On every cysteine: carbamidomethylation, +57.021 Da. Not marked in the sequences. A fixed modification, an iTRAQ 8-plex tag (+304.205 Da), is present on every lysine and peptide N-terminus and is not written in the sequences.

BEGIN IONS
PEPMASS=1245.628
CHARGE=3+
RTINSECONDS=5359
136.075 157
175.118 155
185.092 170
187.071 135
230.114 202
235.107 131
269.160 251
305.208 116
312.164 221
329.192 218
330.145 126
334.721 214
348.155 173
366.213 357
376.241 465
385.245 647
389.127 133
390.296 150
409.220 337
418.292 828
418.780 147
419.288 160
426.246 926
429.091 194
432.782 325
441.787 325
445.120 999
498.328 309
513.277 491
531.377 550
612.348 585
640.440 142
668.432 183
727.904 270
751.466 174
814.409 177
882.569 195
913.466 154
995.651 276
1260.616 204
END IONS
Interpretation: ILHTLLASGEDALDFTQESEPSYVSDVSPPGR (prob. 0.90)
Chemical formula: C157[13C]7H256N41[15N]O57; Calculated mass: 3733.8630 Da; Cleavages seen: 15 of 31; From protein: Nuclear pore complex protein Nup93 (Nup93, Q66HC5); Measured neutral mass: 3733.862 Da
Interpreted peaks: y4 = 426.246, b1 = 418.292, b4^2 = 385.245, y6 = 612.348, b2 = 531.377, y5 = 513.277, b4-H2O^2 = 376.241, y4-NH3 = 409.220, b5-H2O^2 = 432.782, b5^2 = 441.787, b6^2 = 498.328, b6 = 995.651, b11^2 = 727.904, y3-NH3 = 312.164, y3 = 329.192, b3^2 = 334.721, y12 = 1260.616, internal TQ = 230.114, b5 = 882.569, b3 = 668.432, y8 = 814.409, b4-H2O = 751.466, internal PSY = 348.155, internal PS = 185.092, b1 13C = 419.288, imm Y = 136.075, y1 = 175.118, y9 = 913.466, a1 = 390.296, a3 = 640.440, internal GE = 187.071, internal SGED = 389.127, internal PSY-H2O = 330.145, intact tag = 305.208

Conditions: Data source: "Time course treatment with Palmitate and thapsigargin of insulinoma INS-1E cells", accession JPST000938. The origin of the sample is Rattus rattus. The proteins had been digested by trypsin. Data were collected with HCD fragmentation on LTQ Orbitrap Velos.